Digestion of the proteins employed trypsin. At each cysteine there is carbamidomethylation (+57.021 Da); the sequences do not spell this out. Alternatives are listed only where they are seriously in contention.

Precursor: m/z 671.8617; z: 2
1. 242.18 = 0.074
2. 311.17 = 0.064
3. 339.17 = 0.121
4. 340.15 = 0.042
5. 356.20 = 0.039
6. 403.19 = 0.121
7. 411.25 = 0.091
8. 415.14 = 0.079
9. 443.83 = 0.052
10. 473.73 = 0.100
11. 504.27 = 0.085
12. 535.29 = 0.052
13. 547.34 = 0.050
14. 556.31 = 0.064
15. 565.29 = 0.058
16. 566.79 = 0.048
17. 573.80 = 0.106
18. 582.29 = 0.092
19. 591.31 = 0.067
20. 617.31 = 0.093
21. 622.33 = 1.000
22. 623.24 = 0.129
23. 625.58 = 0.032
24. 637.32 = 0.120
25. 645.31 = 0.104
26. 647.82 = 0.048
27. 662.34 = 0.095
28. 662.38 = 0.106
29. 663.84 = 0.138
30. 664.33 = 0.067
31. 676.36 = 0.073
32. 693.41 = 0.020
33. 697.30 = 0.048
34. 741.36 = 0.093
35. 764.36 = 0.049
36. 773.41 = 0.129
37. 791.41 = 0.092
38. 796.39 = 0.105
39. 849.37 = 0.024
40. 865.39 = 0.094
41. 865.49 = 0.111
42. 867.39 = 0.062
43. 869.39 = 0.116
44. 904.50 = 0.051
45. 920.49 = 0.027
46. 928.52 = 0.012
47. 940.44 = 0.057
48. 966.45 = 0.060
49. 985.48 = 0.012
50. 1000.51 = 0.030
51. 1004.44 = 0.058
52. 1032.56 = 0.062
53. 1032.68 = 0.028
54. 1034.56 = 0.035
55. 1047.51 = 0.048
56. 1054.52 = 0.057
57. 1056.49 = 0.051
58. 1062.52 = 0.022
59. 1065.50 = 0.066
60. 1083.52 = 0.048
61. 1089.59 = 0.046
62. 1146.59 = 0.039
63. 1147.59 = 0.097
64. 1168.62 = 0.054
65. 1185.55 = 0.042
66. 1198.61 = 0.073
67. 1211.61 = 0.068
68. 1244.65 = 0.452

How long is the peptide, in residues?
Length: 13 residues.

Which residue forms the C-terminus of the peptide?
K, that is, lysine.

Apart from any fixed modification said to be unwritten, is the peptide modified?
No modification to report.

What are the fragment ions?
547.34,y5
662.38,y6
791.41,y7
904.50,y8
1032.56,y9
1089.59,y10
1146.59,y11
573.80,y11^2
622.33,y12^2
311.17,b4
796.39,b8
1083.52,b11
773.41,y7-H2O
565.29,y11-NH3^2
535.29,b6-NH3
664.33,b7-NH3
865.39,b9-H2O
966.45,b10-H2O
1065.50,b11-H2O
356.20,internal-GGQL
582.29,internal-PGGQLE

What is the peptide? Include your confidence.
1. VPGGQLEDSTVLK [99%]

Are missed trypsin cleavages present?
It has none.

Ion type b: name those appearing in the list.
b4, b8 and b11.

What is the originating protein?
T-complex protein 1 subunit gamma (LOC104234928, A0A1U7X444, Nicotiana sylvestris), residues 203 to 215; the same sequence is also encoded elsewhere (other genes: 1).

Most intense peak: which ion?
Identity of m/z 622.33: y12^2 - the last 12 residues (PGGQLEDSTVLK), charge 2+.